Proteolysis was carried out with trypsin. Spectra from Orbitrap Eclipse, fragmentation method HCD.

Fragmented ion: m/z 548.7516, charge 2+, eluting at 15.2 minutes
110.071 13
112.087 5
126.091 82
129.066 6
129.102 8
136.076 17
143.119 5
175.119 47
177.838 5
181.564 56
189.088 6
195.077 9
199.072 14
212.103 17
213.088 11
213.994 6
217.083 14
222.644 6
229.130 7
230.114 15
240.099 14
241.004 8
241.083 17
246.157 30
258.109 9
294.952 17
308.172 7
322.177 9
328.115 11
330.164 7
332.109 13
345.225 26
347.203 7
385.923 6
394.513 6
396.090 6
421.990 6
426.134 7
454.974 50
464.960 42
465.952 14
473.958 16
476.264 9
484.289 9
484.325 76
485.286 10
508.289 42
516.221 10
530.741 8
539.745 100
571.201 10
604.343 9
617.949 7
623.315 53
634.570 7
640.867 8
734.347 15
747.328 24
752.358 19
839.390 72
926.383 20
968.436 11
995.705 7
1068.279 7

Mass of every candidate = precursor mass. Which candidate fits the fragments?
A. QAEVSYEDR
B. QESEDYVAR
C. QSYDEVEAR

The answer is QESEDYVAR, option B.

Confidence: 0.99
Peaks accounted for: 112.087 = imm R-17; 136.076 = imm Y; 175.119 = y1; 189.088 = internal-ES-28; 199.072 = internal-ES-18; 217.083 = internal-ES; 229.130 = y2-17; 230.114 = a2; 240.099 = b2-18; 241.083 = b2-17; 246.157 = y2; 258.109 = b2; 328.115 = b3-17; 332.109 = internal-SED; 345.225 = y3; 508.289 = y4; 539.745 = precursor-18^2; 571.201 = b5-18; 623.315 = y5; 734.347 = y6-18; 752.358 = y6; 839.390 = y7; 968.436 = y8